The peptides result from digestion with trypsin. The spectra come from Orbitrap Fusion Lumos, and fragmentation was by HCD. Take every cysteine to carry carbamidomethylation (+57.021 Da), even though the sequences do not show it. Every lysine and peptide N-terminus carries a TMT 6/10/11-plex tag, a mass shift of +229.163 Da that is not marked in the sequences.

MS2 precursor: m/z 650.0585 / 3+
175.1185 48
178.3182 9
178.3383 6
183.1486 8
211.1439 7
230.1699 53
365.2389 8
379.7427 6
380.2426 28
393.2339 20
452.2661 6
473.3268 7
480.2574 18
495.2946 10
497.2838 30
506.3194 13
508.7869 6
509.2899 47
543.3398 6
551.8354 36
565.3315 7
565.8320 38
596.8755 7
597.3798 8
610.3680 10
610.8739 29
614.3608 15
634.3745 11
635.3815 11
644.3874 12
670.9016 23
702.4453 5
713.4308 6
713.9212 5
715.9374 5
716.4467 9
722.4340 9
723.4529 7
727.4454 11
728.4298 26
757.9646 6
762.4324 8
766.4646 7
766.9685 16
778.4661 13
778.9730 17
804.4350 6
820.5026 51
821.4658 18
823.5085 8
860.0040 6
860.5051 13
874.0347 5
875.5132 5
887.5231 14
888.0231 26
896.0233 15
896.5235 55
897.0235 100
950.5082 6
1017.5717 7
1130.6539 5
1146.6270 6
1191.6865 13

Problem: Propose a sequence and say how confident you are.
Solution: YIQQTKPLTLER
Reliability: 0.99

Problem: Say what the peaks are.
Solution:
175.1185: y1
230.1699: tag ion
365.2389: a1
393.2339: b1
506.3194: b2
543.3398: y7²⁺
610.8739: b6²⁺
614.3608: y5-NH3
634.3745: b3
644.3874: precursor-NH3³⁺
715.9374: b8²⁺
728.4298: y6
757.9646: b9-NH3²⁺
762.4324: b4
766.4646: b9²⁺
778.4661: y11²⁺
778.9730: y11²⁺ isotope
887.5231: b11²⁺
888.0231: b11²⁺ isotope

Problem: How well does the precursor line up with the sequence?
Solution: The theoretical value, m/z 650.0592, yields a relative error of -1.1 ppm.

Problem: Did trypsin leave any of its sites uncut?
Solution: Missed sites: 0.

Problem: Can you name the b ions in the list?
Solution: b1, b2, b3, b4, b6, b8, b9 and b11.

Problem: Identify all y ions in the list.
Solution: y1, y6, y7 and y11.